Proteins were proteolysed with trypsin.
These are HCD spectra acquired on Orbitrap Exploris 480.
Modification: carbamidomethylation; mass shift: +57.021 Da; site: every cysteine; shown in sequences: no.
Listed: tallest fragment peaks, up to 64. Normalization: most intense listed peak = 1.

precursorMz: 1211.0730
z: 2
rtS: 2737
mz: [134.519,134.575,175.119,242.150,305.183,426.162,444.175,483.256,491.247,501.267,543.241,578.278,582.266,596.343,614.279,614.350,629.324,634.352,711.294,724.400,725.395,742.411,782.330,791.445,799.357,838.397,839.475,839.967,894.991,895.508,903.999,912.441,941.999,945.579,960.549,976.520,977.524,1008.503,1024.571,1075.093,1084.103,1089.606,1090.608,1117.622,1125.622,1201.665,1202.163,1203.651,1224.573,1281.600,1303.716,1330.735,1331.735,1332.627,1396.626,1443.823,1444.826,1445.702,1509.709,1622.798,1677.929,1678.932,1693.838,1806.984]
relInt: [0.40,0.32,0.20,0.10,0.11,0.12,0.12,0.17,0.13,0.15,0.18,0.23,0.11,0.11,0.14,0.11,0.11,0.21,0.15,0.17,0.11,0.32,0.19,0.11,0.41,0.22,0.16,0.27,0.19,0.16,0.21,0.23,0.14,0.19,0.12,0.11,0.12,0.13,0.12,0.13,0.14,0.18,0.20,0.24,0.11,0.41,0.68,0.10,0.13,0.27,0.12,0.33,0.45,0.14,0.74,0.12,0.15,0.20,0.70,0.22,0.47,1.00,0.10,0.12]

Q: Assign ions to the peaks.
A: y3 +SAK 305.183, y5 +GE 491.247, y6 +S 578.278, y8 +M[Oxidation]L 838.397, y10 +AV 1008.503, y12 +TD 1224.573, y13 +G 1281.600, y14 +D 1396.626, y15 +L 1509.709, y16 +I 1622.798, y17 +A 1693.838, b5 444.175, b6 +V 543.241, b7 +A 614.279, b9 +NA 799.357, b10 +I 912.441, y14-CH4SO 1332.627, b5-H2O 426.162, b8-NH3 711.294, b9-NH3 782.330

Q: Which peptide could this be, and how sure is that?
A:
1. AEAGDVANAILDGTDAVM[Oxidation]LSGESAK (0.99)

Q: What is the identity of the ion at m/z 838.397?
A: m/z 838.397 corresponds to y8, i.e. the last 8 residues (MLSGESAK), charge 1+.

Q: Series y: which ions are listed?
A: y3, y5, y6, y8, y10, y12, y13, y14, y15, y16 and y17.